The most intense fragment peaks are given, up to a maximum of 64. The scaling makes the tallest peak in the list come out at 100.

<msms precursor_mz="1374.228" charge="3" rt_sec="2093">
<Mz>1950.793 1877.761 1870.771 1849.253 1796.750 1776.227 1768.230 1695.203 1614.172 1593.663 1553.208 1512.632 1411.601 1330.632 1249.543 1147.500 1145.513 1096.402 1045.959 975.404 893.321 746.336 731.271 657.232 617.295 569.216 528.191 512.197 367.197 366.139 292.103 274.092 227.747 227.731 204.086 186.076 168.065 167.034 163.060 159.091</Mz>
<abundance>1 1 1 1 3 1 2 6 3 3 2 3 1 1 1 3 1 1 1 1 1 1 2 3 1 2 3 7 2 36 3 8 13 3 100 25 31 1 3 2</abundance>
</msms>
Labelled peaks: oxonium HexNAc 204.09 | oxonium HexHexNAc 366.14 | oxonium HexNAc-2H2O 168.07 | oxonium HexNAc-H2O 186.08 | Y1 2+ 1147.50 | oxonium Hex2HexNAc 528.19 | imm. W 159.09 | y3 367.20 | y8 975.40 | y5 617.30 | y6 746.34 | y10 1145.51 | Y0 2+ 1045.96
Proposed sequence: LDWLGNC(+57.02)SGLNDESYGYK plus an N-glycan near 2029 Da; its composition is open, taking the precursor as the M+1 isotope peak (very likely)

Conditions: Enzyme: trypsin. Peptide fragmentation: HCD.